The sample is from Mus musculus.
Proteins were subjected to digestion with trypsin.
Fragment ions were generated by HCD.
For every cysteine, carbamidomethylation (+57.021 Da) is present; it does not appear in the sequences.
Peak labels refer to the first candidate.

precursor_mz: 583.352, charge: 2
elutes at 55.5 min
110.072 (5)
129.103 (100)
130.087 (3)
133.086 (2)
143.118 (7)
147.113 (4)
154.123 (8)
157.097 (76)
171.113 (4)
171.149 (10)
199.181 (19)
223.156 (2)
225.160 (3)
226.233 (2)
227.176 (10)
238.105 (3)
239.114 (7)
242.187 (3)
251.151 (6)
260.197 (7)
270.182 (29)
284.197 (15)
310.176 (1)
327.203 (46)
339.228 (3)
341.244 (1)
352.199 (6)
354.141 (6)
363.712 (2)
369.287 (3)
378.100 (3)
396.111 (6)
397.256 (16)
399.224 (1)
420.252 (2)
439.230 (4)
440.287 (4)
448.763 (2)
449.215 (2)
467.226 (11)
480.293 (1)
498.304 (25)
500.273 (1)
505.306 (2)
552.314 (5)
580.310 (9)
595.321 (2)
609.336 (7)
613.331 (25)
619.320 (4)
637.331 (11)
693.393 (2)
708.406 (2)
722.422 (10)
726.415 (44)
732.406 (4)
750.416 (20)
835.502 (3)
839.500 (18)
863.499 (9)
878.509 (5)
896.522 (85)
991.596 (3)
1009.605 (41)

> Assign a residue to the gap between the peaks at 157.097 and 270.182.
Spacing 113.085 -> leucine or isoleucine (L/I), residue mass 113.084.

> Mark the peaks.
imm. H at 110.072, a1+ at 129.103, y1-NH3+ at 130.087, internal LG-CO at 143.118, y1+ at 147.113, b1+ at 157.097, internal LG at 171.113, internal LL-CO at 199.181, internal HL-CO at 223.156, internal LL at 227.176, internal TH at 239.114, a2+ at 242.187, internal HL at 251.151, y2+ at 260.197, b2+ at 270.182, internal LGL at 284.197, b3+ at 327.203, internal THL at 352.199, internal DTH at 354.141, y6++ at 363.712, y3+ at 397.256, internal GLLD at 399.224, y7++ at 420.252, b4+ at 440.287, y8++ at 448.763, internal LDTH at 467.226, y4-H2O+ at 480.293, y4+ at 498.304, y9++ at 505.306, y5-H2O+ at 595.321, y5+ at 613.331, y6-H2O+ at 708.406, y6+ at 726.415, y7+ at 839.500, y8-H2O+ at 878.509, y8+ at 896.522, y9-H2O+ at 991.596, y9+ at 1009.605

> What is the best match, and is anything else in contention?
1. [+43.0058]-ILGLLDTHLK | strong, 85%

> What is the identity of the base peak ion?
The annotation at m/z 129.103 is a1+, which stands for the first residue (I), charge 1+, minus CO.

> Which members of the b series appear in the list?
b1, b2, b3 and b4.

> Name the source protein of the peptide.
Elongation factor 1-gamma (Eef1g, Q9D8N0), residues 138 to 147.